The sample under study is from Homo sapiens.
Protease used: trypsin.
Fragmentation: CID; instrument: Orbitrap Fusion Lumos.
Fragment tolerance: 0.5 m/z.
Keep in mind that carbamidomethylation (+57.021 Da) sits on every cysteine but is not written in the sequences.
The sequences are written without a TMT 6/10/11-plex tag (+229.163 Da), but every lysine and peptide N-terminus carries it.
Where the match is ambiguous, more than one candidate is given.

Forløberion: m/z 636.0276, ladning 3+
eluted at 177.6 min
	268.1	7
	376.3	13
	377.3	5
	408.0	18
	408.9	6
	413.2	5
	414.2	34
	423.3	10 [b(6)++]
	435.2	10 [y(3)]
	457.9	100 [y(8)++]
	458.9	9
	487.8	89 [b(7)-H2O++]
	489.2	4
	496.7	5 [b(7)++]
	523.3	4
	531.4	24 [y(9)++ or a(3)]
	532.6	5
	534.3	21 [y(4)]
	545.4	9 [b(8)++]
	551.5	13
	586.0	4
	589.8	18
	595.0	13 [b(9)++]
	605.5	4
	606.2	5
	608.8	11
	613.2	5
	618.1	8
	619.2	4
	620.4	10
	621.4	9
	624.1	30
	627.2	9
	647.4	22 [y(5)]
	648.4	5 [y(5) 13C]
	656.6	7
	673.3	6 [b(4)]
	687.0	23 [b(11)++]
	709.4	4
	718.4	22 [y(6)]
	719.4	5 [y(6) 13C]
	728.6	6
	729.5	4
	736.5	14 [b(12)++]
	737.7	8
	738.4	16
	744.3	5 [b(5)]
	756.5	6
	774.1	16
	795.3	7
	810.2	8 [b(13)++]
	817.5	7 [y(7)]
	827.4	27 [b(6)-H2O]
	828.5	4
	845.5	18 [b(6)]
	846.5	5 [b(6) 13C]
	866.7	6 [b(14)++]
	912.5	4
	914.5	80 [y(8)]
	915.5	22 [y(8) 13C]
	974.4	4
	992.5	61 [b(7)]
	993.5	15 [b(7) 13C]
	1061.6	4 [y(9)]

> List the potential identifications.
ETVNATFPVAIVM[+15.9949]LR - very strong

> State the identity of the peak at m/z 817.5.
That peak, m/z 817.5, is y(7): the last 7 residues (VAIVMLR), charge 1+.